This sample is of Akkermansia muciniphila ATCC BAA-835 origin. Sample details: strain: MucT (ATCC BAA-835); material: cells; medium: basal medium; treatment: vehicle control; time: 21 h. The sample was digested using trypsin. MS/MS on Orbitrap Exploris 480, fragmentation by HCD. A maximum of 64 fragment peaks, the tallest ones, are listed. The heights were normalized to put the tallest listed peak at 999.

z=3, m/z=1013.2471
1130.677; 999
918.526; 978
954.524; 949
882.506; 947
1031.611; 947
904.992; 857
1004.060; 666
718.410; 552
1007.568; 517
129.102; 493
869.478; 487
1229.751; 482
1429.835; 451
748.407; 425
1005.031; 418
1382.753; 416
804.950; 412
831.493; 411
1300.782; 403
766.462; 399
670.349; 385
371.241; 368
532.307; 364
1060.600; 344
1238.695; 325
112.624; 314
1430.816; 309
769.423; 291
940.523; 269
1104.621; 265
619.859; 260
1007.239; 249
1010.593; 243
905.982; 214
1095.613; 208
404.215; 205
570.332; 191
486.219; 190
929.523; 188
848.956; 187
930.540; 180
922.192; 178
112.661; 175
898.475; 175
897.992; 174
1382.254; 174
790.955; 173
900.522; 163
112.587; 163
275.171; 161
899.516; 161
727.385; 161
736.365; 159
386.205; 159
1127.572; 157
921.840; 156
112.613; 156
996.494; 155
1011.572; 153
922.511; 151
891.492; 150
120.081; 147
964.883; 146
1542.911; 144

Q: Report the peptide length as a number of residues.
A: The peptide has 27 residues.

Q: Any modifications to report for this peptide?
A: The answer is no.

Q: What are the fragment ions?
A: 275.171 y2, 404.215 y3, 532.307 y4, 718.410 y6, 831.493 y7, 918.526 y8, 1031.611 y9, 1130.677 y10, 1229.751 y11, 1300.782 y12, 1429.835 y13, 1542.911 y14, 371.241 b3, 670.349 b6, 769.423 b7, 882.506 b8, 1010.593 b9, 1238.695 b11, 619.859 b11^2, 748.407 b13^2, 804.950 b14^2, 869.478 b15^2, 904.992 b16^2, 954.524 b17^2, 1004.060 b18^2, 1060.600 b19^2, 129.102 y1-H2O, 386.205 y3-H2O, 1095.613 b20-NH3^2, 1007.239 precursor-H2O^3, 1007.568 precursor-NH3^3, 486.219 LDQE internal

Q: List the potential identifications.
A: ITRPSDVLKLDQEIEAVVLSISVKEQK
Conf.: confident

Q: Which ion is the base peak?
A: m/z 1130.677 is identified as y10, representing the last 10 residues (VLSISVKEQK), charge 1+.

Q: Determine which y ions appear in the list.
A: y2, y3, y4, y6, y7, y8, y9, y10, y11, y12, y13 and y14.